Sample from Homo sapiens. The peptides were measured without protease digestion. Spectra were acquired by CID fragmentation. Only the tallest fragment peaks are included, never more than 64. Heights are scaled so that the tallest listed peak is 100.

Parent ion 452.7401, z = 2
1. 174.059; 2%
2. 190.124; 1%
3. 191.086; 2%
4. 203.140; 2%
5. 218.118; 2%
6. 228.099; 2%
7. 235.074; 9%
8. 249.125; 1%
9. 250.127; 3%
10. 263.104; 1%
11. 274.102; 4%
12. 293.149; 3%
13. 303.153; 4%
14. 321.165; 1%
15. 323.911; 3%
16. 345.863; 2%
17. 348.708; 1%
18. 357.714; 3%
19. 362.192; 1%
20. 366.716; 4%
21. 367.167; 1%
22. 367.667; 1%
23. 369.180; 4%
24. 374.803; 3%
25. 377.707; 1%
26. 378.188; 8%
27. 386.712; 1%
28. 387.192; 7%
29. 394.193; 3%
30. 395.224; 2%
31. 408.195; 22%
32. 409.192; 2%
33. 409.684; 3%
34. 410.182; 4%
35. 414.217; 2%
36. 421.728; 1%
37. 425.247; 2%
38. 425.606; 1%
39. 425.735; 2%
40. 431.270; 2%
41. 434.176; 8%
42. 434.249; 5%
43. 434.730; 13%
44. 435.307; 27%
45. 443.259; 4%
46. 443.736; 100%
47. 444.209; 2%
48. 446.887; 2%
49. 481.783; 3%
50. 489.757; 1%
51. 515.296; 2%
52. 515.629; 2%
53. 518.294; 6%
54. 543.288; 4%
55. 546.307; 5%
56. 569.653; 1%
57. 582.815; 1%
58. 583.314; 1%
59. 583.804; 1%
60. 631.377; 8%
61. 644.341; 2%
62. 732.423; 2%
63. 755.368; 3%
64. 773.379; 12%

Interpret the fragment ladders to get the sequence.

Charge 2+ and m/z 452.7401 put the neutral mass of the precursor at 903.466 Da.

y ladder (C-terminus first), start = water + proton (19.018):
y 362.192: +343.174 = a stretch that the mass alone does not identify
y 518.294: +156.102 = R
y 631.377: +113.083 = L/I
y 732.423: +101.046 = T
From the last y ion to the intact peptide (MH+): 172.05 = a gap, perhaps D + G

The b series goes from the N-terminus, and its starting value is a proton (1.007):
b 274.102: +273.095 = a gap, perhaps S + W
b 387.192: +113.090 = L/I
b 543.288: +156.096 = R
b 644.341: +101.053 = T
b 773.379: +129.038 = E
(MH+ - H2O) less the final b ion: 113.08 = L/I

Together the steps give (172.05 Da)TLRTEL, with each open stretch written as its mass. L stands for leucine or isoleucine, which have the same mass.

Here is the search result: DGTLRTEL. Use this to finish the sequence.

172.05 Da is DG, whose residues add up to 172.048.
The peptide's calculated mass is 903.466 Da.

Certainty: strong, 90%
Other candidates: DGTLRETL (very weak, 5%)
Assigned peaks (best match): prec-H2O++ 443.736 | b7 773.379 | y5 631.377 | b7-H2O++ 378.188 | b4 387.192 | y4 518.294 | b4-H2O 369.180 | b3 274.102 | y6++ 366.716 | b5 543.288 | b7-H2O 755.368 | y6-H2O++ 357.714 | y6 732.423 | a5 515.296 | b6 644.341 | y7++ 395.224 | y3 362.192 | y7-NH3++ 386.712